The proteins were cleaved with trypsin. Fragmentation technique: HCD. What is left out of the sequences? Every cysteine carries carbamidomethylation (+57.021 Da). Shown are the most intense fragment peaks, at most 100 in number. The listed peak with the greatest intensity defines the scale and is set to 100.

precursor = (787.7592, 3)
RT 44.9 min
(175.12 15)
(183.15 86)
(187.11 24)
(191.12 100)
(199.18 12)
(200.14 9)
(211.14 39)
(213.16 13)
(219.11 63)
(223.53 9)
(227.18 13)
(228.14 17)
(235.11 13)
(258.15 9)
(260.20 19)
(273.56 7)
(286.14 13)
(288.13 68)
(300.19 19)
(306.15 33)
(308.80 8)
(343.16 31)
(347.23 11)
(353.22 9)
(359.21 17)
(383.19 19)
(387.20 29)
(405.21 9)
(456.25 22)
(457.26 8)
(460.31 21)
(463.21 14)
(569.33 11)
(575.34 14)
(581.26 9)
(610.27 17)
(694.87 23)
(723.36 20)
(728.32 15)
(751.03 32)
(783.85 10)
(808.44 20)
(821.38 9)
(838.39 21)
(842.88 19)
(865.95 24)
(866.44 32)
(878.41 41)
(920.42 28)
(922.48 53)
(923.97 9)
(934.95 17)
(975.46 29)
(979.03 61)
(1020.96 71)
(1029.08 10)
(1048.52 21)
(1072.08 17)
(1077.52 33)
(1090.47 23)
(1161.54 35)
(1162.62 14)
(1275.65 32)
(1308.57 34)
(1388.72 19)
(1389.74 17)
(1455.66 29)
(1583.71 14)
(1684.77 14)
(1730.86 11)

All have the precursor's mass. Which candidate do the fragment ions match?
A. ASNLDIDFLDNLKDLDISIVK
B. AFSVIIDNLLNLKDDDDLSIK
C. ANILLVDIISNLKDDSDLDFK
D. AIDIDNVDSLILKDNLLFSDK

B; AFSVIIDNLLNLKDDDDLSIK.

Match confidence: 0.99
Ion assignments: 191.12 a_2; 219.11 b_2; 260.20 y_2; 288.13 b_3-H2O; 300.19 int(SVI); 306.15 b_3; 343.16 int(IDN); 347.23 y_3; 387.20 b_4-H2O; 405.21 b_4; 456.25 int(IIDN); 460.31 y_4; 575.34 y_5; 694.87 y_12++; 808.44 y_14++; 865.95 y_15++; 866.44 y_15++ 13C; 920.42 y_8; 922.48 y_16++; 979.03 y_17++; 1048.52 y_9; 1072.08 y_19++; 1275.65 y_11; 1388.72 y_12; 1730.86 y_15